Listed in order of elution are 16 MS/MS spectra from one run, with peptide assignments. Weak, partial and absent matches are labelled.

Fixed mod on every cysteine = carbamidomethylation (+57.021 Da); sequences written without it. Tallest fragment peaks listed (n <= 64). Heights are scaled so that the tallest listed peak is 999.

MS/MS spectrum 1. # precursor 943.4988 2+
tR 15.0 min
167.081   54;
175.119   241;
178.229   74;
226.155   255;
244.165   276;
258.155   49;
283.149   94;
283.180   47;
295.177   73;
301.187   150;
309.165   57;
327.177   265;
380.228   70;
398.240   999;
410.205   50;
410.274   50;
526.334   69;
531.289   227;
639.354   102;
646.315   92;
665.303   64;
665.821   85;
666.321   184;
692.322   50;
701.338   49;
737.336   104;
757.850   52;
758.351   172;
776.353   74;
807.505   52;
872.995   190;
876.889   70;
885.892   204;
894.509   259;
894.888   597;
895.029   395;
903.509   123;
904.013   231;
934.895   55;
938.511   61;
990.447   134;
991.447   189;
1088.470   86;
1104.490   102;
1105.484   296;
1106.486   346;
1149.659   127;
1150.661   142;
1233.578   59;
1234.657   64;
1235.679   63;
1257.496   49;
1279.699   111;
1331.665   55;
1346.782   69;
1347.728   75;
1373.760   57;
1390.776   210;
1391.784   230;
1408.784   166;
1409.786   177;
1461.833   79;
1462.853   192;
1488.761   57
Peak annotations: y2-H2O at 226.155, y2 at 244.165, b2 at 258.155, y3 at 301.187, b3-H3PO4 at 327.177, y4-H2O at 380.228, y4 at 398.240, internal-PALK at 410.274, y5 at 526.334, b6-H3PO4 at 639.354, b6 at 737.336, y8 at 807.505, prec-H3PO4++ at 894.509, b9-H2O at 990.447, y12 at 1149.659, y12 13C at 1150.661, y14-H2O at 1346.782, b14-H3PO4 at 1390.776, b14-H3PO4 13C at 1391.784, y15 at 1461.833, b14 at 1488.761
Best match: RTS[Phospho]PSKPSSAPALKPGPK
ID confidence: 85%
Competing matches: other (15%)
PTMs: phosphorylation on S3; Chemical formula: C79H137N24O27P; Protein's organism: Mus musculus; Stretches of unproven order: R1-T2, P4-K6, P7-A10, P11-L13, P17-K18

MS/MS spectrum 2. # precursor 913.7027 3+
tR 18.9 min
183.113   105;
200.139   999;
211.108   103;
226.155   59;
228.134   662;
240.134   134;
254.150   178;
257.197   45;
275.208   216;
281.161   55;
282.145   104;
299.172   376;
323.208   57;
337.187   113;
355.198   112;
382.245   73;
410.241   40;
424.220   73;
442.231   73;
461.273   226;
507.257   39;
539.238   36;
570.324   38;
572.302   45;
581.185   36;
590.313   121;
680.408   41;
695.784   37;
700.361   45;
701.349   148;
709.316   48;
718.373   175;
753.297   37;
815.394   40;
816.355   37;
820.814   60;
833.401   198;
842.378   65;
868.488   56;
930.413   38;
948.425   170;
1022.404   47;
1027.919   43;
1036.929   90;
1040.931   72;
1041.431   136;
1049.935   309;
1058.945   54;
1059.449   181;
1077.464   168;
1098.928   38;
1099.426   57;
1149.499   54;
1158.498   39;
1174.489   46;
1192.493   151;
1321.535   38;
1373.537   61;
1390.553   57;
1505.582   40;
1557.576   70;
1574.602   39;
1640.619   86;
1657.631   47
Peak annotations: a2 at 200.139, b2-NH3 at 211.108, internal-KP at 226.155, b2 at 228.134, b5-NH3++ at 254.150, y2-H2O at 257.197, y2 at 275.208, b3-H2O at 281.161, b3-NH3 at 282.145, b3 at 299.172, internal-PGVT at 355.198, internal-KPGV at 382.245, b4-NH3 at 410.241, internal-PGVTS at 442.231, y4 at 461.273, y9++ at 539.238, y5-H2O at 572.302, y5 at 590.313, b7 at 680.408, y12-H3PO4++ at 695.784, y6-H2O at 700.361, y6-NH3 at 701.349, y6 at 718.373, y13-H3PO4++ at 753.297, y7-H2O at 815.394, y7 at 833.401, b9 at 868.488, y8-H2O at 930.413, y8 at 948.425, y9-H2O at 1059.449, y9 at 1077.464, y10-H2O at 1174.489, y10 at 1192.493, y11 at 1321.535, y12-H3PO4 at 1390.553, y13-H3PO4 at 1505.582
Best match: NLAKPGVTSTS[Phospho]DS[Phospho]EDEDDQEGEKK
ID confidence: 60%
Competing matches: NLAKPGVTST[Phospho]SDS[Phospho]EDEDDQEGEKK (25%); NLAKPGVTS[Phospho]TSDS[Phospho]EDEDDQEGEKK (10%); NLAKPGVT[Phospho]STSDS[Phospho]EDEDDQEGEKK (5%)
Protein's organism: Mus musculus

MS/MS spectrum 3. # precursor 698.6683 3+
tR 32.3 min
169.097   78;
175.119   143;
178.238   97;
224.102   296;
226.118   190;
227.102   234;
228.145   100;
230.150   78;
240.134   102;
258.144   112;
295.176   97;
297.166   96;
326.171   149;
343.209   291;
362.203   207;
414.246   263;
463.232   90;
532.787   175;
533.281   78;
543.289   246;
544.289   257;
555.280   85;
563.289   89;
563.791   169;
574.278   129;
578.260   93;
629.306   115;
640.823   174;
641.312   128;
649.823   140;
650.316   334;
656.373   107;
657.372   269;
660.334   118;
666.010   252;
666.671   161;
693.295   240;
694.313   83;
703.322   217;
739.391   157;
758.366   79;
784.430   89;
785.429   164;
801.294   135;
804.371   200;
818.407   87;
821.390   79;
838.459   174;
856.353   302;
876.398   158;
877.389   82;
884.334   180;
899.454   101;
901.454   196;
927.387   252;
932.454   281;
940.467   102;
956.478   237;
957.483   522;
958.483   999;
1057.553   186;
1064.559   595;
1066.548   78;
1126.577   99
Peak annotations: b2 at 228.145, y2-NH3 at 258.144, b3-H3PO4 at 297.166, internal-PEV at 326.171, y3 at 362.203, y9++ at 532.787, b5-H3PO4 at 574.278, b11-H3PO4++ at 629.306, prec-H3PO4+++ at 666.010, b6-H3PO4 at 703.322, y6 at 739.391, b6 at 801.294, b7-H3PO4 at 804.371, y7 at 838.459, b7-H2O at 884.334, b8-H3PO4 at 932.454, y9 at 1064.559
Best match: RAS[Phospho]YNETKPEVTYISQK
ID confidence: 99%
PTMs: phosphorylation on S3; Chemical formula: C88H141N24O33P; Protein's organism: Mus musculus; Stretches of unproven order: R1-A2, S3-E6, T7-K8, P9-E10, T12-I14, S15-K17

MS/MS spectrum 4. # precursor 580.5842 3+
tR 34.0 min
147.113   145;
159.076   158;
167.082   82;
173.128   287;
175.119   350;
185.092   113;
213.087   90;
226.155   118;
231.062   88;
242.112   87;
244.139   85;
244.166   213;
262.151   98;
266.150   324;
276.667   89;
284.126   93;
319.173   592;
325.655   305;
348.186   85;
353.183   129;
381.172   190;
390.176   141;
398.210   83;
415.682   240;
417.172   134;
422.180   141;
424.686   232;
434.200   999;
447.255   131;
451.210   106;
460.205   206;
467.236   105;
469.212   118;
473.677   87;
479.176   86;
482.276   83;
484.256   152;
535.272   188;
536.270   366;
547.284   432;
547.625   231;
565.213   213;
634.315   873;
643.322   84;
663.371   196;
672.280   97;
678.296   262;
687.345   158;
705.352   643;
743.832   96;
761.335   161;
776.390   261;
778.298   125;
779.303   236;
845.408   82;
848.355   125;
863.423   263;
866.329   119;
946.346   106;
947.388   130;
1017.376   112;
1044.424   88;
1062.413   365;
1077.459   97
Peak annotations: internal-SA at 159.076, y1 at 175.119, b2 at 244.139, y2 at 262.151, y3 at 319.173, y7++ at 353.183, b7-H3PO4++ at 390.176, b4-H3PO4 at 398.210, y4-NH3 at 417.172, y4 at 434.200, b9-H3PO4++ at 469.212, b8-H2O++ at 473.677, y5 at 547.284, b5-H3PO4 at 565.213, y6 at 634.315, b6-H3PO4 at 678.296, y7-H2O at 687.345, y7 at 705.352, y8 at 776.390, y9-H2O at 845.408, y9 at 863.423, b8-H2O at 946.346, b9-H2O at 1017.376
Best match: SRT[Phospho]AS[Phospho]LTSAASIDGSR
ID confidence: 70%
Competing matches: S[Phospho]RTAS[Phospho]LTSAASIDGSR (25%)
Protein's organism: Mus musculus

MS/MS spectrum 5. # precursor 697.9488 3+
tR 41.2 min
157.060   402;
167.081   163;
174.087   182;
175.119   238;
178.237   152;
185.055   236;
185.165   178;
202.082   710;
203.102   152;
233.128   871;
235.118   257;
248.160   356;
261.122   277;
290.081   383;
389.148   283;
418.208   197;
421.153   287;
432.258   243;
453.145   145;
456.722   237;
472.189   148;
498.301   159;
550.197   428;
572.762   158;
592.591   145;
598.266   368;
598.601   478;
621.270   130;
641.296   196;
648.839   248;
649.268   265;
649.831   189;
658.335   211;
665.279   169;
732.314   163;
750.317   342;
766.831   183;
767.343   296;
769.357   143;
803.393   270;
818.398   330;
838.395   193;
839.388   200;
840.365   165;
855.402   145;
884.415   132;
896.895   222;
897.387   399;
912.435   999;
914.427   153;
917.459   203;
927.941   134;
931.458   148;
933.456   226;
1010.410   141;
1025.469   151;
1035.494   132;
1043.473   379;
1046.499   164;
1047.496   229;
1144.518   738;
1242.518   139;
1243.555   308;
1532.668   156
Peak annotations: a2 at 174.087, b2-NH3 at 185.055, b2 at 202.082, y2 at 248.160, internal-CEV at 389.148, internal-PYC at 421.153, internal-YCE at 453.145, y8-H3PO4++ at 456.722, y4 at 498.301, internal-PYCE at 550.197, y10-H3PO4++ at 572.762, internal-PYCEV at 649.268, y5 at 658.335, y13-H3PO4++ at 766.831, y6-NH3 at 769.357, y15-H3PO4++ at 896.895, y8-H3PO4 at 912.435, y8 at 1010.410, y9-H3PO4 at 1043.473, y10-H3PO4 at 1144.518, y13-H3PO4 at 1532.668
Best match: SNPYCEVTMGS[Phospho]QCHITK
ID confidence: 99%
PTMs: phosphorylation on S11; Chemical formula: C82H131N24O32PS3; Protein's organism: Mus musculus; Stretches of unproven order: S1-N2, P3-M9, G10-Q12, H14-I15, T16-K17

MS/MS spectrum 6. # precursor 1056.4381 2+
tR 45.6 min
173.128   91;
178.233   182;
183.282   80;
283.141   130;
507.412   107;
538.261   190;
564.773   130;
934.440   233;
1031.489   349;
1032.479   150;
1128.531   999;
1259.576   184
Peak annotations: b3-H3PO4 at 283.141, y4 at 538.261, y10++ at 564.773, y8 at 934.440, y9 at 1031.489, y10 at 1128.531, y11 at 1259.576
Best match: NVS[Phospho]AGTQDMPPPPSDYAER
ID confidence: 70%
Competing matches: NVSAGT[Phospho]QDMPPPPSDYAER (20%)
Protein's organism: Mus musculus

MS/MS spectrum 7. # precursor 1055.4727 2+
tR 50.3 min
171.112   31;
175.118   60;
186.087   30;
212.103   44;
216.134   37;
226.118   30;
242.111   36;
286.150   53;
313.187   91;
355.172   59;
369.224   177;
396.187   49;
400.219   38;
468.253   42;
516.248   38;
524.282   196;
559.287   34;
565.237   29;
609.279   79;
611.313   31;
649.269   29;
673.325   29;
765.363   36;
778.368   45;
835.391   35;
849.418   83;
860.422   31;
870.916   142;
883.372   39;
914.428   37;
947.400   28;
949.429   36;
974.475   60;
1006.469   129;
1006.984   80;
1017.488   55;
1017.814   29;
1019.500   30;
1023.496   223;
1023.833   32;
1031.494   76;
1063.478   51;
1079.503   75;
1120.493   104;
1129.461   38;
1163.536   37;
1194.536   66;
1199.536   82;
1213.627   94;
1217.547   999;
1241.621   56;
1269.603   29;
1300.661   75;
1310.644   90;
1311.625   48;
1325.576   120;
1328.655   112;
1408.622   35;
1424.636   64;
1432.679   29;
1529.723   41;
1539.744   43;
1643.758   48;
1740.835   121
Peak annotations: y1 at 175.118, y3 at 369.224, y8-H3PO4 at 849.418, b16-H3PO4++ at 870.916, y8 at 947.400, prec-H3PO4++ at 1006.469, b9-NH3 at 1017.488, y10-H3PO4 at 1079.503, b10 at 1163.536, y11-H3PO4 at 1194.536, y12-H3PO4 at 1325.576, y13-H3PO4 at 1424.636, b15-H3PO4 at 1643.758
Best match: KMSLQVMDTEPEGQS[Phospho]PPR
ID confidence: 90%
PTMs: phosphorylation on S15; Chemical formula: C84H141N24O33PS2; Protein's organism: Mus musculus; Stretches of unproven order: K1-E10, P11-S15

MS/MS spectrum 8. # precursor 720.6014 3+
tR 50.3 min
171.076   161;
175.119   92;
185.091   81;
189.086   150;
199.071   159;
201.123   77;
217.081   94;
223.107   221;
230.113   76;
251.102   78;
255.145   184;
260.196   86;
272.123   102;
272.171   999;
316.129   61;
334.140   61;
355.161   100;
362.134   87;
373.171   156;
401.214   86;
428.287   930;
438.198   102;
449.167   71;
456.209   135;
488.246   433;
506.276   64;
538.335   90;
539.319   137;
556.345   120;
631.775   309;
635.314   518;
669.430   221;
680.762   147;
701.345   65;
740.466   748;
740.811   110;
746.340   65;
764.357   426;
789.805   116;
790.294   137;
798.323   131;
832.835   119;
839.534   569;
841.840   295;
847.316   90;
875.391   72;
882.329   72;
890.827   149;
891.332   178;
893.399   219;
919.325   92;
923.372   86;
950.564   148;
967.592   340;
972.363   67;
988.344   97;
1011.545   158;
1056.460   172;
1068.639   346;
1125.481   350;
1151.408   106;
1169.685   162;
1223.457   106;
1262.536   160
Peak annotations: y1 at 175.119, a2 at 189.086, b2-H2O at 199.071, b2 at 217.081, internal-SY-CO at 223.107, internal-SY at 251.102, y2-NH3 at 255.145, y2 at 272.171, b3-H2O at 362.134, y3 at 401.214, y7-H2O++ at 438.198, b4-H2O at 449.167, y4 at 488.246, y10-H3PO4++ at 631.775, y5 at 635.314, y10++ at 680.762, y12-H3PO4++ at 740.811, y6-H2O at 746.340, y6 at 764.357, y12++ at 789.805, y13-H3PO4++ at 798.323, y14-H3PO4++ at 841.840, y13++ at 847.316, y7-H2O at 875.391, y14++ at 890.827, y14++ 13C at 891.332, y7 at 893.399, b8-H2O at 919.325, y15-H3PO4++ at 923.372, y15++ at 972.363, y8 at 1056.460, y9-H3PO4 at 1125.481, y9 at 1223.457, y10-H3PO4 at 1262.536
Best match: ESYSDSMHS[Phospho]YEEFSEPR
ID confidence: 99%
PTMs: phosphorylation on S9; Chemical formula: C88H123N22O38PS; Protein's organism: Mus musculus; Stretches of unproven order: E1-S2, S6-M7
Probable second peptide in the scan: GDVTTQVALQPALK/2 at m/z 720.91, with y2 at 260.196, b3 at 272.123, b4 at 373.171, y4 at 428.287, y5 at 556.345, y6 at 669.430, b7 at 701.345, y7 at 740.466, y8 at 839.534, y9 at 967.592, y10 at 1068.639, y11 at 1169.685

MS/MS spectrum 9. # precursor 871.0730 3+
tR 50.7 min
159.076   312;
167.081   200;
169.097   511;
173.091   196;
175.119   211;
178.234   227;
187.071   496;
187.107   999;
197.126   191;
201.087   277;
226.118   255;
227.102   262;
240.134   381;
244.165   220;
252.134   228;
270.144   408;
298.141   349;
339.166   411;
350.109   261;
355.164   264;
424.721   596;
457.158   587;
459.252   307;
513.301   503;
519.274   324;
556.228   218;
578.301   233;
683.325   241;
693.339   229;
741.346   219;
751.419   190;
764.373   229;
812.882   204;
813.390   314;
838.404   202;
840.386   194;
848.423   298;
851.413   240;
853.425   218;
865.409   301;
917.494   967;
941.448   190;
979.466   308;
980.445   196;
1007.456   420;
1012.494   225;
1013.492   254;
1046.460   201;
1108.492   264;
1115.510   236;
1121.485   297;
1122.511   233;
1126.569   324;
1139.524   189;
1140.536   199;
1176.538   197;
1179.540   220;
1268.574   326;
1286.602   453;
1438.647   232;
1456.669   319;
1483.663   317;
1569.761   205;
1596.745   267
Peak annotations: y1 at 175.119, y8-H3PO4++ at 459.252, y6 at 751.419, b7 at 764.373, prec-H3PO4+++ at 838.404, prec-NH3+++ at 865.409, y8-H3PO4 at 917.494, a10 at 979.466, b10 at 1007.456, b11-H2O at 1046.460, b12 at 1121.485, b13 at 1268.574, b16 at 1483.663, b17 at 1596.745
Best match: RQSSTFGGADGGFSAGIPS[Phospho]PDKVHR
ID confidence: 90%
PTMs: phosphorylation on S19; Chemical formula: C108H168N35O39P; Protein's organism: Mus musculus; Stretches of unproven order: R1-G7, G8-D10, S14-G16, P18-S19, P20-H24

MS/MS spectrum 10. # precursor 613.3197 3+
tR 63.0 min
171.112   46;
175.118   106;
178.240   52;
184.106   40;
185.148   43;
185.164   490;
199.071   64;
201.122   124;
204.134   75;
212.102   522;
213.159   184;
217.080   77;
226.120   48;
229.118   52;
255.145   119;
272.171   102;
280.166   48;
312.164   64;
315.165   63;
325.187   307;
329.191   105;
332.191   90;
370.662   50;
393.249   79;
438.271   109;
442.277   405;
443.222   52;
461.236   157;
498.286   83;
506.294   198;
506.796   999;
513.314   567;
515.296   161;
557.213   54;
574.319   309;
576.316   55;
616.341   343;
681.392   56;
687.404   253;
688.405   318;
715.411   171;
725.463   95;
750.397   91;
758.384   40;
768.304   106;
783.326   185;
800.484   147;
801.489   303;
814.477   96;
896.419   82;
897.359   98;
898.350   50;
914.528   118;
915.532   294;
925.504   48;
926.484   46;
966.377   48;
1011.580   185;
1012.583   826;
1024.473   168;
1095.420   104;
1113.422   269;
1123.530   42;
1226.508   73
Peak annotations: y1 at 175.118, y3-NH3 at 312.164, y3 at 329.191, b5-H3PO4 at 443.222, y5 at 515.296, y6 at 616.341, y7 at 715.411, b7 at 783.326, y8 at 814.477, b8 at 896.419, y9-NH3 at 925.504, b9-H3PO4 at 926.484, b9 at 1024.473, b10 at 1123.530
Best match: KTSS[Phospho]GLELQVVTSVPGR
ID confidence: 40%
Competing matches: KTS[Phospho]SGLELQVVTSVPGR (35%); KT[Phospho]SSGLELQVVTSVPGR (25%)
Protein's organism: Mus musculus
Probable second peptide in the scan: IVPNILLEQGK/2 at m/z 612.37, with y2 at 204.134, b2 at 213.159, y3 at 332.191, y4 at 461.236, y5 at 574.319, y6 at 687.404, y7 at 800.484, y8 at 914.528, y9 at 1011.580

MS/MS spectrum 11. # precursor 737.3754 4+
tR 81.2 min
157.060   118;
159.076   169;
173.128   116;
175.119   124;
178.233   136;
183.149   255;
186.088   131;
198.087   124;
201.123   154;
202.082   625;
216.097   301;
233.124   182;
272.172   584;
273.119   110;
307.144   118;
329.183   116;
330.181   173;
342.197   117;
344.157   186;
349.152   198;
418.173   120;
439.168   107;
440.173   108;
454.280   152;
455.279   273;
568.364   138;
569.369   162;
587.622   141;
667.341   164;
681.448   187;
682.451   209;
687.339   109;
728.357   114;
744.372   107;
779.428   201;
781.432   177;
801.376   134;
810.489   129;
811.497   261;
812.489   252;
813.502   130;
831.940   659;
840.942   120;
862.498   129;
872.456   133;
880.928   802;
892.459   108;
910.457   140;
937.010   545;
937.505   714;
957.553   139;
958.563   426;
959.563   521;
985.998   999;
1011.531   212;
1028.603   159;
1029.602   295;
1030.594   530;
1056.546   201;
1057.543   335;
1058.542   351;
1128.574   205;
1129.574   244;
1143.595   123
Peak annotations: b2 at 202.082, y2 at 307.144, internal-LTN at 329.183, b3 at 349.152, b4-H2O at 418.173, y16+++ at 587.622, y7 at 744.372, y16-H3PO4++ at 831.940, y16++ at 880.928, y18-H3PO4++ at 937.010, y18-H3PO4++ 13C at 937.505, y18++ at 985.998, y10 at 1011.531, b10-NH3 at 1056.546
Best match: SNFSLLTNVPIPSNKRS[Phospho]PLGGPPSVCK
ID confidence: 70%
Competing matches: SNFSLLTNVPIPS[Phospho]NKRSPLGGPPSVCK (20%)
Protein's organism: Mus musculus

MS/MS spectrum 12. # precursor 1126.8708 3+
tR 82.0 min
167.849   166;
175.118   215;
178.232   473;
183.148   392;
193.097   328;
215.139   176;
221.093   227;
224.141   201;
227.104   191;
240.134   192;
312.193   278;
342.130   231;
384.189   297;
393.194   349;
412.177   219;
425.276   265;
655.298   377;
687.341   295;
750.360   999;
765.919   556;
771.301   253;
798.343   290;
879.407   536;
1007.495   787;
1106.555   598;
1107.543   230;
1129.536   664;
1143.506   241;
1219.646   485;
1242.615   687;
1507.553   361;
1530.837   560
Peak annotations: internal-TI at 215.139, a4 at 384.189, b4 at 412.177, internal-IPTI at 425.276, y8 at 750.360, y15++ at 765.919, y9 at 879.407, y10 at 1007.495, y11 at 1106.555, y12 at 1219.646, b13-H2O at 1507.553, y15 at 1530.837
Best match: [Gln->pyro-Glu]-QSNVEDS[Phospho]PEKTCSIPIPTIIVKEPSTSSSGK
ID confidence: 40%
Competing matches: [Gln->pyro-Glu]-QSNVEDSPEKTCS[Phospho]IPIPTIIVKEPSTSSSGK (15%); [Gln->pyro-Glu]-QSNVEDSPEKT[Phospho]CSIPIPTIIVKEPSTSSSGK (5%); other (40%)

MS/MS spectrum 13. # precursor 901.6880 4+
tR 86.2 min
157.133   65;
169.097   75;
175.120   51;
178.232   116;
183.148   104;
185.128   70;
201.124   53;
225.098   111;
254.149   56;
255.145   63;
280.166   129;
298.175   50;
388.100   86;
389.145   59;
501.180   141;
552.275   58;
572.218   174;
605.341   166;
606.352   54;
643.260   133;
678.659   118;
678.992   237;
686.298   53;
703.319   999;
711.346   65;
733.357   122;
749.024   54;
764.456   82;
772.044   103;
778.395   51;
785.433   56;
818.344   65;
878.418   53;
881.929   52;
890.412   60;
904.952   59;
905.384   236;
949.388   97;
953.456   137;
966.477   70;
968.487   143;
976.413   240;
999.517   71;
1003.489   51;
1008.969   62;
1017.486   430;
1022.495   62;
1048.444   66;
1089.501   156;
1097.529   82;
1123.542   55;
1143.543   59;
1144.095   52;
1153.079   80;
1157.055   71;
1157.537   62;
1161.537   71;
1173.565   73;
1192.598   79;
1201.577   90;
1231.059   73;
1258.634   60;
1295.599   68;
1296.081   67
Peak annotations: internal-AI-CO at 157.133, y1 at 175.120, internal-AI at 185.128, internal-IS at 201.124, y2-NH3 at 255.145, internal-PIS-H2O at 280.166, internal-PIS at 298.175, b17+++ at 678.659, b17+++ 13C at 678.992, y6-NH3 at 686.298, y6 at 703.319, b6-H3PO4 at 733.357, y7 at 818.344, y8 at 905.384, b16++ at 953.456, b17-H3PO4++ at 968.487, y9 at 976.413, b17-NH3++ at 1008.969, b17++ at 1017.486, y10 at 1089.501, b20-H2O++ at 1157.055, b21-H2O++ at 1192.598, b21++ at 1201.577
Best match: LCPRHS[Phospho]PLDTTPHTLVQPISAILASDPSSCPR
ID confidence: 55%
Competing matches: LCPRHSPLDTT[Phospho]PHTLVQPISAILASDPSSCPR (20%); LCPRHSPLDTTPHT[Phospho]LVQPISAILASDPSSCPR (5%); other (20%)
Protein's organism: Mus musculus

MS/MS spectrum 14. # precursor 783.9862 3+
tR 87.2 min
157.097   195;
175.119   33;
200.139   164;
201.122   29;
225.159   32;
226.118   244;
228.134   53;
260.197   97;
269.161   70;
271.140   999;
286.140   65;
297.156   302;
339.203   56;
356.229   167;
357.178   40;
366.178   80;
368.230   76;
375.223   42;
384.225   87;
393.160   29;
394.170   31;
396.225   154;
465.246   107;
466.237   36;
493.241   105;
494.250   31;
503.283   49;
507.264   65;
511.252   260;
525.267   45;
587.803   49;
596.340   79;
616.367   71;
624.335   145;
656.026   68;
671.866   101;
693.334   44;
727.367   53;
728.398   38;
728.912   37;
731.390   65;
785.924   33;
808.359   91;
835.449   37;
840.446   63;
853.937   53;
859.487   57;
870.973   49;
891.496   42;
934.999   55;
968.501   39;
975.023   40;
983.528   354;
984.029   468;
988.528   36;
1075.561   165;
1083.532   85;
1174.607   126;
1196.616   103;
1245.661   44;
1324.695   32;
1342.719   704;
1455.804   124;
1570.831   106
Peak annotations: y1 at 175.119, b3-H3PO4 at 297.156, y5 at 507.264, y7 at 693.334, y8 at 808.359
Best match: S[Phospho]NISGWWSSDDNLDGEGGAFR
ID confidence: 80%
Competing matches: other (20%)

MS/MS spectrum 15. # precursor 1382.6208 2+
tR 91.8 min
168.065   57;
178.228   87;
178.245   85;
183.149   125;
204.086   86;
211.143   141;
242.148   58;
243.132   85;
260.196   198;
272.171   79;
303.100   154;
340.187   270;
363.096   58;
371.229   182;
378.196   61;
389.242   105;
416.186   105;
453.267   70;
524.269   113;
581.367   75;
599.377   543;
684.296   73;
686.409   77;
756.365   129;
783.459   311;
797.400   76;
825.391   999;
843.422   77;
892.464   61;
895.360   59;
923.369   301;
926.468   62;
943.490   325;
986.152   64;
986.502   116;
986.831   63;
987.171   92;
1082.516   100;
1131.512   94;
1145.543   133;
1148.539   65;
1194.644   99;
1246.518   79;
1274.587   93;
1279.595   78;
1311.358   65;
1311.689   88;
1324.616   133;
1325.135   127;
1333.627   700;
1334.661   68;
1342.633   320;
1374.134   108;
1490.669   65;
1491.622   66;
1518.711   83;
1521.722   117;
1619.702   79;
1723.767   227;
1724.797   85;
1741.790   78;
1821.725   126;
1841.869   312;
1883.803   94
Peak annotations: internal-PL-CO at 183.149, internal-PL at 211.143, internal-EL at 243.132, y2 at 260.196, b2 at 303.100, internal-PLE at 340.187, internal-SDC at 363.096, y3-H2O at 371.229, y3 at 389.242, b3 at 416.186, internal-PLEL at 453.267, internal-PSPLE at 524.269, y5-H2O at 581.367, y5 at 599.377, y6 at 686.409, b6 at 756.365, y7 at 783.459, b7-H3PO4 at 825.391, b7 at 923.369, y8-NH3 at 926.468, y8 at 943.490, y19-H3PO4++ at 1082.516, y19++ at 1131.512, y10 at 1145.543, b10-H3PO4 at 1148.539, b10 at 1246.518, y11 at 1274.587, b11-H3PO4 at 1279.595, prec-H3PO4++ at 1333.627, y13 at 1518.711, b13-H3PO4 at 1521.722, b13 at 1619.702, b15-H3PO4 at 1723.767, b15 at 1821.725, y16 at 1841.869, b16-H3PO4 at 1883.803
Best match: [Acetyl]-MELSPRS[Phospho]PPEMLESDCPSPLELK
ID confidence: 98%
PTMs: acetylation on the N-terminus and phosphorylation on S7; Chemical formula: C114H187N28O43PS3; Protein's organism: Mus musculus; Stretches of unproven order: M1-E2, P5-R6, P8-E10, M11-L12, S14-D15, P19-L20, L22-K23

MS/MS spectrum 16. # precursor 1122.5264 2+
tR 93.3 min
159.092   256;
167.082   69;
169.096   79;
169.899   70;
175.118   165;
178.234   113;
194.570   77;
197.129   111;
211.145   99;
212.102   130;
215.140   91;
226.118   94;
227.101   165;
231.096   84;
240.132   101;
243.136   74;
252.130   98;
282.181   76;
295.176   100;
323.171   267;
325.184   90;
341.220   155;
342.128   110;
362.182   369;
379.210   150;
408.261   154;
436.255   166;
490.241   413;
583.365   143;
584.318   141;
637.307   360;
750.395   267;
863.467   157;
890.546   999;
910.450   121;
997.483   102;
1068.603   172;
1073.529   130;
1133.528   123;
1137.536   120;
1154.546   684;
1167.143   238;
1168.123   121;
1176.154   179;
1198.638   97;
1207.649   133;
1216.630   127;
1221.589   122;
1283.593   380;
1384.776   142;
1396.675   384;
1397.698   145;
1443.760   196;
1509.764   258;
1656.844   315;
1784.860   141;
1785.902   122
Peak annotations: immonium W at 159.092, y1 at 175.118, internal-IT-H2O at 197.129, internal-PI at 211.145, internal-IT at 215.140, internal-EP at 227.101, internal-LE at 243.136, b3-H3PO4 at 362.182, internal-LHQ at 379.210, b4-H3PO4 at 490.241, b5-H3PO4 at 637.307, b6-H3PO4 at 750.395, b7-H3PO4 at 863.467, prec-H3PO4++ at 1073.529, y9-NH3 at 1137.536, y9 at 1154.546, y10 at 1283.593, y11 at 1396.675, y12 at 1509.764, y13 at 1656.844, y14 at 1784.860
Best match: [Acetyl]-S[Phospho]LHQFLLEPITCHAWNR
ID confidence: 90%
PTMs: acetylation on the N-terminus and phosphorylation on S1; Chemical formula: C98H147N28O29PS; Stretches of unproven order: S1-H3, P9-N16

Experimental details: Sample organism: Mus musculus. Conditions of this sample: strain: C57; material: sensorimotor cortex homogenate; treatment: alpha-synuclein preformed fibrils; time: 3 months post-injection; extract: phosphopeptide enrichment (PolyMAC). Proteins were proteolysed with trypsin. Acquisition: HCD on Orbitrap Fusion Lumos.